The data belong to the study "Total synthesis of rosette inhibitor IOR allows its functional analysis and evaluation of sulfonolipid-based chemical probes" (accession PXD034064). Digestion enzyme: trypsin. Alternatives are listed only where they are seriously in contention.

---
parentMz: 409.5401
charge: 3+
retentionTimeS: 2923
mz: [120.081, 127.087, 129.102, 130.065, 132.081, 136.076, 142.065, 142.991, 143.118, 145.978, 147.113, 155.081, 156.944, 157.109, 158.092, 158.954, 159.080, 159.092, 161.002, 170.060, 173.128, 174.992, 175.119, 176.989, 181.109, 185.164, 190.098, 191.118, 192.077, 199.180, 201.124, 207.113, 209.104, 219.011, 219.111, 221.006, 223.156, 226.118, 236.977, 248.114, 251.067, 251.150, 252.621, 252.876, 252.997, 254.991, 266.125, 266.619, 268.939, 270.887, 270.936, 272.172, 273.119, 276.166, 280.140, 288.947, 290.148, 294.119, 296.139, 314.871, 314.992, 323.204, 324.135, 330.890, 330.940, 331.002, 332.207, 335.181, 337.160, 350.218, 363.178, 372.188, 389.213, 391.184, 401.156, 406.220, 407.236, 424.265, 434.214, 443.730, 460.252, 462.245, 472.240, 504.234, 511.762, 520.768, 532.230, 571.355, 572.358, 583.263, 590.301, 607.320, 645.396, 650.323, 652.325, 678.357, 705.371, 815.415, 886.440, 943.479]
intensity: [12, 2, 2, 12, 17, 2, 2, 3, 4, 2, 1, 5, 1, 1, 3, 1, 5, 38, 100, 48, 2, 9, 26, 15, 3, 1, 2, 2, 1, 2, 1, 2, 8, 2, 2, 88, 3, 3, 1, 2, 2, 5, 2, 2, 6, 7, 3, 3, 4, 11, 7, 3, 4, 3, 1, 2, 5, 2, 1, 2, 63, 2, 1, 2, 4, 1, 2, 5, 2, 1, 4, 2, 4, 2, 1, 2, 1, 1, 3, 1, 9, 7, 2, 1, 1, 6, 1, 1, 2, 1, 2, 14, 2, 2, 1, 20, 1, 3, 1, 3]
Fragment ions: 159.092 (Imm-W) | 175.119 (y1) | 678.357 (y6) | 607.320 (y5) | 120.081 (Imm-F) | 460.252 (y4) | 520.768 (y10(2+)) | 290.148 (y2) | 363.178 (int PGAH) | 389.213 (y3) | 273.119 (y2-NH3) | 815.415 (y7) | 158.092 (y1-NH3) | 434.214 (int PGAHA) | 266.125 (b2-H2O) | 226.118 (int PGA) | 943.479 (y9) | 472.240 (y9(2+)) | 337.160 (int GAHA) | 372.188 (y3-NH3) | 511.762 (y10-H2O(2+)) | 280.140 (int AHA) | 157.109 (y1-H2O) | 443.730 (y8(2+))
Proposed peptide: WPGAHAFAVDR - confident
Molecular formula: C57H79N17O14; Error: -0.6 ppm; Backbone bonds with an ion: 10 of 10; Protein: Uncharacterized protein (PTSG_01550, F2U0P0); Taxon: Salpingoeca rosetta; Measured neutral mass: 1225.598 Da